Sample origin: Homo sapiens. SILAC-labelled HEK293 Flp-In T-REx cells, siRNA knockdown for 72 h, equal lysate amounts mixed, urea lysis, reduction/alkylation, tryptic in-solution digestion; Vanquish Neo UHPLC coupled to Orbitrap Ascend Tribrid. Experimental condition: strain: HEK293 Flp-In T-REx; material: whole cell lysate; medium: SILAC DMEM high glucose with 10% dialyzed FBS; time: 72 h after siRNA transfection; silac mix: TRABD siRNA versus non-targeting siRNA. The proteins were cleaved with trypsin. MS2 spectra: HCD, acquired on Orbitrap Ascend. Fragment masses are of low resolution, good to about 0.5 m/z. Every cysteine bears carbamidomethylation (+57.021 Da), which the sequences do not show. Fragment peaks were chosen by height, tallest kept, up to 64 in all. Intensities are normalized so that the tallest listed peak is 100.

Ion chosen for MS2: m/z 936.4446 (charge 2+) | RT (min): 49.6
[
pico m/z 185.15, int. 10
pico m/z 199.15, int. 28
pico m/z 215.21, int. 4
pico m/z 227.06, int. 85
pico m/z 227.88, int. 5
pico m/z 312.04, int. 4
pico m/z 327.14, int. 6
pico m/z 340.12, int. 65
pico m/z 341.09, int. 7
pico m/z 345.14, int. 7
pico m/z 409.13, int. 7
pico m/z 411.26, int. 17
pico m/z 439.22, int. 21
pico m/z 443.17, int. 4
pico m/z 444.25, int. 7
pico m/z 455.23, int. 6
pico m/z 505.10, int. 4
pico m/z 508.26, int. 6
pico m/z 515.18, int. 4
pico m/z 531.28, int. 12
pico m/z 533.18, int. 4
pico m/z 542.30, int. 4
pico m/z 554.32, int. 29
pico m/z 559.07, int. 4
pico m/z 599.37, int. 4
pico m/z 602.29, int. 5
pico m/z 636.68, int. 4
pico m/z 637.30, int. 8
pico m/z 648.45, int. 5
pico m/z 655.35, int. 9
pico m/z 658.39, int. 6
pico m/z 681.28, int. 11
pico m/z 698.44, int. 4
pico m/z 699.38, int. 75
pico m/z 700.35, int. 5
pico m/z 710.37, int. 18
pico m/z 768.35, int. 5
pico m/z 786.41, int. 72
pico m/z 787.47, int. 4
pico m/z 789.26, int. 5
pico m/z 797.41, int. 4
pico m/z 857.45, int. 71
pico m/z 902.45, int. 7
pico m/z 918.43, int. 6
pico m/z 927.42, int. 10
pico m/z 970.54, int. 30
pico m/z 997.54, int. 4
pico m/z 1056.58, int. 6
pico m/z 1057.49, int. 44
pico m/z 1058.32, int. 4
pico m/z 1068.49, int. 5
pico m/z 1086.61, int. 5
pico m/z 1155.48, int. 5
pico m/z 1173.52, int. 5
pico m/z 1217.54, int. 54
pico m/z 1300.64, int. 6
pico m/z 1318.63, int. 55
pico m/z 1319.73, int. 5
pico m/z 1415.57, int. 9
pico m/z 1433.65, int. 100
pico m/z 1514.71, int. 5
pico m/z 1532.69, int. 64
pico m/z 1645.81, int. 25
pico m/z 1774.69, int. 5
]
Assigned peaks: [(185.15, "y1+ +R[Label:13C(6)15N(4)]"), (345.14, "y2+ +C"), (444.25, "y3+ +V"), (531.28, "y4+ +S"), (602.29, "y5+ +A"), (699.38, "y6+ +P"), (786.41, "y7+ +S"), (857.45, "y8+ +A"), (970.54, "y9+ +L"), (1057.49, "y10+ +S"), (1217.54, "y11+ +C"), (1318.63, "y12+ +T"), (1433.65, "y13+ +D"), (1532.69, "y14+ +V"), (1645.81, "y15+ +I"), (227.06, "b2+ +PE"), (340.12, "b3+ +I"), (439.22, "b4+ +V"), (554.32, "b5+ +D"), (655.35, "b6+ +T"), (902.45, "b8+ +CS"), (1086.61, "b10+ +LA"), (1173.52, "b11+ +S"), (327.14, "y2-H2O+"), (681.28, "y6-H2O+"), (768.35, "y7-H2O+"), (1300.64, "y12-H2O+"), (1415.57, "y13-H2O+"), (1514.71, "y14-H2O+"), (637.30, "b6-H2O+"), (797.41, "b7-H2O+"), (997.54, "b9-H2O+"), (1068.49, "b10-H2O+"), (1155.48, "b11-H2O+"), (199.15, "a2+"), (411.26, "a4+"), (927.42, "parent-H2O++"), (700.35, "y6+ isotope"), (1058.32, "y10+ isotope"), (1319.73, "y12+ isotope")]
Proposed peptide: PEIVDTCSLASPASVCR[Label:13C(6)15N(4)] (very high, 99%)
Formula: C70[13C]6H128N18[15N]4O28S2 | Theoretical neutral mass: 1870.8793 Da | Error: -2.5 ppm | Share of listed intensity explained: 88% | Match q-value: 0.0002 | Protein: Leukotriene A-4 hydrolase (LTA4H, P09960) | Taxon: Homo sapiens | Observed mass: 1870.875 Da | Residues the ladder does not order: P1-E2